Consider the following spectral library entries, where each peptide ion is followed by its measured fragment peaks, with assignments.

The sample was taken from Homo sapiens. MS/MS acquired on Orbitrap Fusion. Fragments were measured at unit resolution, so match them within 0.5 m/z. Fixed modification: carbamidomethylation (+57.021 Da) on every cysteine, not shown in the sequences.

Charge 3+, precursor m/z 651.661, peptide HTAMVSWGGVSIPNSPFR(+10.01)
155.04 7
159.03 16 immonium W
171.04 5
173.11 8
185.04 10 y1
187.03 5
201.07 4
212.07 4
216.09 9
226.07 5
228.09 5
235.10 6
239.09 8 b2
242.14 6
244.11 4
283.09 6
299.09 4
301.13 4
310.20 6 b3
318.16 5
329.08 6
355.35 7
364.30 13 y6^2
377.16 4
411.18 8 y3-H2O
429.30 8 y3
441.17 10 b4
455.40 5
498.21 6 y4-H2O
512.28 4 a5
516.25 8 y4
522.21 4 b5-H2O
540.24 14 b5
541.21 5 b5 M+1
609.33 10 b6-H2O
613.37 4
627.29 11 b6
630.35 9 y5
709.32 8 y6-H2O
710.25 5 y6-H2O M+1
726.38 8
727.35 100 y6
728.38 28 y6 M+1
729.41 4
736.29 6
741.27 6
742.15 4
795.32 5 b7-H2O
813.40 5
840.44 9 y7
856.14 7
870.44 5 b8
909.41 7
910.37 4
922.17 4
927.42 52 b9 or y8
928.41 22
929.46 6
1026.44 4 b10
1095.47 13 b11-H2O
1096.46 9 b11-H2O M+1
1113.48 4 b11
1140.52 5 y11
1269.58 7
Reliability: almost certain

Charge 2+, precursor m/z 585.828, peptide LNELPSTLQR
110.07 7
120.06 6
136.09 36
137.09 13
155.06 5
173.14 38
174.08 9
175.09 10 y1
183.12 11
185.12 6
187.09 5
200.14 6 a2
201.08 9
211.09 11 b2-NH3
212.10 5
228.14 33 b2
242.15 9
243.23 4
244.08 12
249.17 31
250.18 5
256.18 4
268.16 5
277.15 21
286.13 4 y2-NH3
299.11 7
300.10 5
312.16 4
327.20 7
339.12 6 b3-H2O
340.12 13 b3-NH3
351.27 6 y6^2
357.12 30 b3
358.15 7 b3 M+1
391.26 8
425.27 5
428.23 5
453.51 6
485.87 5
529.30 11 y9^2
530.30 6
570.25 4
604.30 7 y5
642.32 7
643.33 7
684.33 11 y6-NH3
685.21 5 y6-NH3 M+1
701.41 100 y6
702.42 34 y6 M+1
733.35 4
769.45 6
781.38 23
782.34 11
805.39 4
806.37 7
814.44 20 y7
815.47 8 y7 M+1
833.40 5
870.39 5
894.37 5
943.47 21 y8
944.48 14 y8 M+1
969.46 9
970.44 5
Reliability: highly likely